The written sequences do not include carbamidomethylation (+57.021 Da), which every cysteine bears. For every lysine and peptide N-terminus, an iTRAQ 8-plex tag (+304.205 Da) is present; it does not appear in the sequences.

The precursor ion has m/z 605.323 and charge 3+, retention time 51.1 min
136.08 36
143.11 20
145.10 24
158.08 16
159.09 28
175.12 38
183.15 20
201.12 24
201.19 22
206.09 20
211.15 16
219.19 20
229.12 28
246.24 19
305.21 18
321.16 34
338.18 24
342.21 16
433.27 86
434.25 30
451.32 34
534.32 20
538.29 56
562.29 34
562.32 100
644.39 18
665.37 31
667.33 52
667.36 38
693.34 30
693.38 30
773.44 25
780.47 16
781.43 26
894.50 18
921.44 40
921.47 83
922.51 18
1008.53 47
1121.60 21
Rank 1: QEMIDIIETVYR, probability 0.99
Modifications: only the fixed ones
Molecular formula: C73[13C]7H132N19[15N]O25S
Calculated mass: 1812.9598 Da
Matched intensity: 49%
Bond coverage: 9 of 11
Peak annotations:
136.08: Imm-Y
175.12: y_1
229.12: internal ID
338.18: y_2
433.27: b_1
534.32: a_2
538.29: y_4
562.32: b_2
665.37: a_3
667.33: y_5
921.47: b_5
1008.53: y_8
1121.60: y_9

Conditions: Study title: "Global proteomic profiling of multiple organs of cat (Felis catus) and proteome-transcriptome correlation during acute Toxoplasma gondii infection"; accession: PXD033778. Source organism: Felis catus. Conditions of this sample: time: 7 days post-infection. Enzyme: trypsin. The spectra were recorded on TripleTOF 5600.